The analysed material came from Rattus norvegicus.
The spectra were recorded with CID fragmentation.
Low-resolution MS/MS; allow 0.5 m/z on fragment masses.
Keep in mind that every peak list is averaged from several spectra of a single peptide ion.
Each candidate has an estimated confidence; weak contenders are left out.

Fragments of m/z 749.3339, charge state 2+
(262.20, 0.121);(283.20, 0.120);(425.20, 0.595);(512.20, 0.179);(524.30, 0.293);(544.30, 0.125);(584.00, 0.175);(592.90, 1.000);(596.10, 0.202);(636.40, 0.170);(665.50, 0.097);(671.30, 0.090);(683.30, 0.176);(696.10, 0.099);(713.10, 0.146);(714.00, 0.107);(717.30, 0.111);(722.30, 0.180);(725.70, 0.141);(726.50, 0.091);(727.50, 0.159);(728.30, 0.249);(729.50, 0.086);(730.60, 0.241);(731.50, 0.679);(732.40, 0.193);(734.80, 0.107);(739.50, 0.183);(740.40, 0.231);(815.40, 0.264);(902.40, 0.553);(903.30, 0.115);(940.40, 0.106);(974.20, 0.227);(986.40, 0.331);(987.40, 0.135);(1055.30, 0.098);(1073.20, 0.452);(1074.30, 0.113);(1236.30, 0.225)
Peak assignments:
y2 +SR	262.20
y3 +Y	425.20
y4 +V	524.30
y5 +F	671.30
y6 +G	728.30
y7 +S	815.40
y8 +S	902.40
y10²⁺ +GQ	544.30
y11²⁺ +P	592.90
y12²⁺ +S	636.40
b6	596.10
b7 +S	683.30
b10 +SGF	974.20
b11 +V	1073.20
b12 +Y	1236.30
b11-H2O	1055.30
p-H2O²⁺	740.40
y8 iso1	903.30
b11 iso1	1074.30
Proposed peptide: Q[-17.0265]DSPGQSSGFVYSR [almost certain]
Molecular formula: C64H92N18O24 | Calculated monoisotopic mass: 1496.6532 Da | Bonds covered: 10 of 13 | Protein: Cystathionine gamma-lyase (Cth, P18757) | Position in protein: 48-61 | Protein's organism: Rattus norvegicus | Residues the ladder does not order: Q1-D2, G5-Q6, S13-R14